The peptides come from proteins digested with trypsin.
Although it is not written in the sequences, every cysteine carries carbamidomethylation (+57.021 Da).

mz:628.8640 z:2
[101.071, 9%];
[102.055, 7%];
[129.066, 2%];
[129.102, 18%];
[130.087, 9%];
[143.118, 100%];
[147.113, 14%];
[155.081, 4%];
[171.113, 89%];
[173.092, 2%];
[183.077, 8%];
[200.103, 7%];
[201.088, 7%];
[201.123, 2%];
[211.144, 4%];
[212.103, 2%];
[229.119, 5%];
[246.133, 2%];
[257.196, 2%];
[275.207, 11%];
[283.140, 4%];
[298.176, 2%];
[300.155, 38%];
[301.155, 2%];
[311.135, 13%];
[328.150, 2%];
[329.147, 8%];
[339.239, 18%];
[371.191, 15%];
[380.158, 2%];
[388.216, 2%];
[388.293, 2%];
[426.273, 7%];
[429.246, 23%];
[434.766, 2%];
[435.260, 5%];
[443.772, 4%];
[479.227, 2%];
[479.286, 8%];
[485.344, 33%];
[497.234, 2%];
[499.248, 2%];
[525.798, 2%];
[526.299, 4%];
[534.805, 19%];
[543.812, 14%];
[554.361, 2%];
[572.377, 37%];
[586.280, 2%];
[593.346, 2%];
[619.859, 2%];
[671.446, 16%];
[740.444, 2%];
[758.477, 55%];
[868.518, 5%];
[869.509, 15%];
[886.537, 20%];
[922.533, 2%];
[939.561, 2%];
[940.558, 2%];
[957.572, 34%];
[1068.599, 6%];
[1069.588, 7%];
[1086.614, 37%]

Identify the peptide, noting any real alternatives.
- AVEAQSVSPLKK	confident

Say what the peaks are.
101.071 = imm(Q), 102.055 = imm(E), 129.102 = y1-H2O, 130.087 = y1-NH3, 143.118 = a2, 147.113 = y1, 171.113 = b2, 173.092 = EA-CO internal, 183.077 = EA-H2O internal, 200.103 = AQ internal, 201.088 = EA internal, 201.123 = VE-CO internal, 211.144 = PL internal, 229.119 = VE internal, 257.196 = y2-H2O, 275.207 = y2, 298.176 = SPL internal, 300.155 = b3, 311.135 = EAQ-H2O internal, 329.147 = EAQ internal, 339.239 = PLK internal, 371.191 = b4, 388.293 = y3, 426.273 = SPLK internal, 434.766 = y8-H2O 2+, 435.260 = y8-NH3 2+, 443.772 = y8 2+, 479.286 = y9 2+, 485.344 = y4, 499.248 = b5, 534.805 = y10-H2O 2+, 543.812 = y10 2+, 554.361 = y5-H2O, 572.377 = y5, 586.280 = b6, 593.346 = y11 2+, 619.859 = parent-H2O 2+, 671.446 = y6, 758.477 = y7, 868.518 = y8-H2O, 869.509 = y8-NH3, 886.537 = y8, 939.561 = y9-H2O, 940.558 = y9-H2O iso1, 957.572 = y9, 1068.599 = y10-H2O, 1069.588 = y10-NH3, 1086.614 = y10